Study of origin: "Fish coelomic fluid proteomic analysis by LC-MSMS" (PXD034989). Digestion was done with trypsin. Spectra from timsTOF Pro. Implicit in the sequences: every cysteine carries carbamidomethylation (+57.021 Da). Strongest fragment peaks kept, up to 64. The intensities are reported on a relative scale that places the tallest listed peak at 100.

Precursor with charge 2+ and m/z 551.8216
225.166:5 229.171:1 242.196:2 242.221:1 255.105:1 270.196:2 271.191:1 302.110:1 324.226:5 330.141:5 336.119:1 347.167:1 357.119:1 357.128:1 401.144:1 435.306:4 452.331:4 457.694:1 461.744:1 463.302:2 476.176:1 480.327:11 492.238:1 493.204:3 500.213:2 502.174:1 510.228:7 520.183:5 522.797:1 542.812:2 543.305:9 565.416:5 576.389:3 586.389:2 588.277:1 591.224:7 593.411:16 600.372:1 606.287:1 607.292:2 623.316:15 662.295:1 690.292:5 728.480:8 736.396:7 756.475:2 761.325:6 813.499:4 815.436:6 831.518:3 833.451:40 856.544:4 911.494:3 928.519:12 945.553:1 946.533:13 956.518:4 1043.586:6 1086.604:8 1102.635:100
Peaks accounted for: 242.196 [a2], 270.196 [b2], 324.226 [int(LPL)], 330.141 [y3-NH3], 336.119 [int(YGD)], 347.167 [y3], 452.331 [a4], 463.302 [b4-NH3], 480.327 [b4], 493.204 [y4-NH3], 510.228 [y4], 542.812 [parent-H2O^2], 543.305 [parent-NH3^2], 565.416 [a5], 576.389 [b5-NH3], 593.411 [b5], 606.287 [y5-NH3], 623.316 [y5], 728.480 [a6], 736.396 [y6], 756.475 [b6], 813.499 [b7], 815.436 [y7-H2O], 833.451 [y7], 911.494 [b8-NH3], 928.519 [b8], 946.533 [y8], 1102.635 [parent]
Interpretation: RLPLLYGDR - 99%
Modified residues: none | Elemental formula: C50H83N15O13 | Calculated monoisotopic mass: 1101.6295 Da | Error: -0.8 ppm | Share of listed intensity explained: 77% | Bonds covered: 8 of 8 | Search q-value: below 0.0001 | Measured neutral mass: 1101.629 Da